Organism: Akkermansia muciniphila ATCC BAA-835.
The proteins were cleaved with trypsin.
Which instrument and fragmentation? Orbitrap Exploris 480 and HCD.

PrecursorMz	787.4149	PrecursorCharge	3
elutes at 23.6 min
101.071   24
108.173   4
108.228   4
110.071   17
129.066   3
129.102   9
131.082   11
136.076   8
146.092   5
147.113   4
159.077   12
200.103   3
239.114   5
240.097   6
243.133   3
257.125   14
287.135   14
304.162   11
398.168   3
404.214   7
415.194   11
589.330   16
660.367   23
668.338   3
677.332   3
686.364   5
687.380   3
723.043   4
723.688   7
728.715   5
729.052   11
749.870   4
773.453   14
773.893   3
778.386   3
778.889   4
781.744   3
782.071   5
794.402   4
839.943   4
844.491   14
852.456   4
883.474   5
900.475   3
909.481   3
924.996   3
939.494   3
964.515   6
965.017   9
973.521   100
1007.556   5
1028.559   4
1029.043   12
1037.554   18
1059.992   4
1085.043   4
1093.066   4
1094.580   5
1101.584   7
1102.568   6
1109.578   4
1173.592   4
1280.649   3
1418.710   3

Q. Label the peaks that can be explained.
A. 973.521 -> y19^2+, 101.071 -> immonium Q, 660.367 -> y7, 1037.554 -> y20^2+, 589.330 -> y6, 844.491 -> y9, 287.135 -> b3, 773.453 -> y8, 257.125 -> internal QQ, 159.077 -> b2, 1029.043 -> y20-NH3^2+, 415.194 -> b4, 131.082 -> a2, 129.102 -> y1-H2O, 965.017 -> y19-NH3^2+, 136.076 -> immonium Y, 1101.584 -> y21^2+, 404.214 -> y4, 964.515 -> y19-H2O^2+, 1094.580 -> y11, 1007.556 -> y10, 1093.066 -> y21-NH3^2+, 839.943 -> y16^2+, 147.113 -> y1, 749.870 -> b14-H2O^2+, 924.996 -> y18^2+, 129.066 -> internal AG, 243.133 -> internal LE, 1280.649 -> y13, 200.103 -> internal AQ, 398.168 -> b4-NH3, 668.338 -> b13-H2O^2+

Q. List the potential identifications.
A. SAQQPAVRLEGESYALAGKAGEK
Posterior probability: 0.99

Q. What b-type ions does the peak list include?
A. b2, b3 and b4.

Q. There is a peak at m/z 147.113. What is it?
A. The peak at m/z 147.113 is the ion y1, which here means the last residue (K), charge 1+.

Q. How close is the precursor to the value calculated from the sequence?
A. The theoretical m/z is 787.4117, which gives an error of +4.1 ppm.

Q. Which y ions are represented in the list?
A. y1, y4, y6, y7, y8, y9, y10, y11, y13, y16, y18, y19, y20 and y21.